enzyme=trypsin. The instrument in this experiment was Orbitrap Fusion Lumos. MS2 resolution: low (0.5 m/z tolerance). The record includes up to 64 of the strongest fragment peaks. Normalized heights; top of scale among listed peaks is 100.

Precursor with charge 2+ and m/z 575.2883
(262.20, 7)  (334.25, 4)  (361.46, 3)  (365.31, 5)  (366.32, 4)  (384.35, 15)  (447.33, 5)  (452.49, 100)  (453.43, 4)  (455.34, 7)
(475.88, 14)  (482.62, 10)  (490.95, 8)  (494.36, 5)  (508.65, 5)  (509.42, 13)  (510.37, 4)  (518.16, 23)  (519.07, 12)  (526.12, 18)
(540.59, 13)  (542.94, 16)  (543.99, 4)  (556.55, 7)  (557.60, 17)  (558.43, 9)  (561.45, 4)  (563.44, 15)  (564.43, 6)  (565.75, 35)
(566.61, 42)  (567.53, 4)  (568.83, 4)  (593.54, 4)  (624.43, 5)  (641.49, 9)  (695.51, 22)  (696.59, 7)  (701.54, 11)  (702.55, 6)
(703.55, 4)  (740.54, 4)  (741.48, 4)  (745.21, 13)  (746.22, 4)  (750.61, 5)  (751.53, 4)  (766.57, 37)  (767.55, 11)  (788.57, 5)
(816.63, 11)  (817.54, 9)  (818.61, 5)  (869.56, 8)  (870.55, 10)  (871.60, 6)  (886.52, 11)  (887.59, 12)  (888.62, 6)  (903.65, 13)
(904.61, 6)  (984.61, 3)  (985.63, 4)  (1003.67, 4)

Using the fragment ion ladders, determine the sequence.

The precursor at m/z 575.2883 with charge 2+ has a neutral mass of 1148.562 Da.

y series, read from the C-terminus, starting from water plus a proton (19.018):
y(n) 509.42: +490.40 = a stretch of undetermined residues
y(n) 624.43: +115.01 = D
y(n) 695.51: +71.08 = A
y(n) 766.57: +71.06 = A
y(n) 903.65: +137.08 = H
From the last y ion up to MH+: 245.92 = possibly D + M, or F + V, or M(+15.99) + V (order not shown)

Beginning at a proton (1.007), read the b ions from the N-terminus:
b(n) 384.35: +383.34 = a stretch of undetermined residues
b(n) 455.34: +70.99 = A
b(n) 641.49: +186.15 = possibly W, or A + D, or E + G, or S + V (order not shown)
b(n) 788.57: +147.08 = F
b(n) 1003.67: +215.10 = possibly K/Q + S, or N + T (order not shown)
Difference between MH+ less water and the last b ion: 127.89 = K/Q

Putting the steps together: (245.92 Da)HAADF(215.10 Da)(K/Q). This is not a full sequence.

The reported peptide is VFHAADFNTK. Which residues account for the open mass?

The gap of 245.92 is VF, calculated 246.137.
The gap of 215.10 is NT, calculated 215.091.
Calculated mass 1148.561 Da; observed 1148.562 Da.

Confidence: 99%
Fragment ions:
y8++: 452.49
precursor-H2O++: 566.61
y7+: 766.57
y6+: 695.51
y9++: 526.12
b3+: 384.35
y4+: 509.42
y8+: 903.65
y7+ isotope: 767.55
y8-NH3+: 886.52
b6+: 641.49
y6+ isotope: 696.59
b4+: 455.34
y8+ isotope: 904.61
b7+: 788.57
y5+: 624.43
y4+ isotope: 510.37
b9+: 1003.67
b9-H2O+: 985.63